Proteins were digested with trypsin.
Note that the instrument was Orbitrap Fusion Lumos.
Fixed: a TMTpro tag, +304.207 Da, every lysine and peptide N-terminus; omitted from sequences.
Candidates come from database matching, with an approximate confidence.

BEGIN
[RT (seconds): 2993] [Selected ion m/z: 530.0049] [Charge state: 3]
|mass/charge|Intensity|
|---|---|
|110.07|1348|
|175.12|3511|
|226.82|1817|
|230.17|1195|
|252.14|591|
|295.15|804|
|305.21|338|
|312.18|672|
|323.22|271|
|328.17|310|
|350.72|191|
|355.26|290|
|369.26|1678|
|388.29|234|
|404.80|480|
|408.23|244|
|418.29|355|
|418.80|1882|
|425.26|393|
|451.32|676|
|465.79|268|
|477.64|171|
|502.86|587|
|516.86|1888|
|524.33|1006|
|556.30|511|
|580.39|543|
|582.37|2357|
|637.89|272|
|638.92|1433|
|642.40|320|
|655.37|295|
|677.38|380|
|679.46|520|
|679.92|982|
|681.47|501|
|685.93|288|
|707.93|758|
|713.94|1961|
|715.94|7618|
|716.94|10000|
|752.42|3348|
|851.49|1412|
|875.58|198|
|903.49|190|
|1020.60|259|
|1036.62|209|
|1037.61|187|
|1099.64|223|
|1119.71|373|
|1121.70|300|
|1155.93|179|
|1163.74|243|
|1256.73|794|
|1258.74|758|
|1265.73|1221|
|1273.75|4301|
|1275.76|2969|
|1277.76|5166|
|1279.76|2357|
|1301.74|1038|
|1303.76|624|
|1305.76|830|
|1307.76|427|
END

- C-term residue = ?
  R, that is, arginine.

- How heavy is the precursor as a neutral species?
  1586.993 Da, calculated as (m/z − 1.00728) × 3.

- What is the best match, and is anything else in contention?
  KVPVMIHR
Posterior probability: 99%

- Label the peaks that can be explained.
  175.12  y1
752.42  y6
582.37  b5^2+
516.86  b4^2+
418.80  b2^2+
369.26  b1^2+
638.92  b6^2+
851.49  y7
110.07  immonium H
524.33  precursor-NH3^3+
295.15  y2-NH3
312.18  y2
556.30  y4
425.26  y3
305.21  tag ion
328.17  int PVM
655.37  y5
408.23  y3-NH3
1163.74  b5

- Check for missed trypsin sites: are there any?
  1, on the C-terminal side of K1.

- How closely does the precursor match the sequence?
  m/z calculated: 530.0053. Resulting error: -0.7 ppm.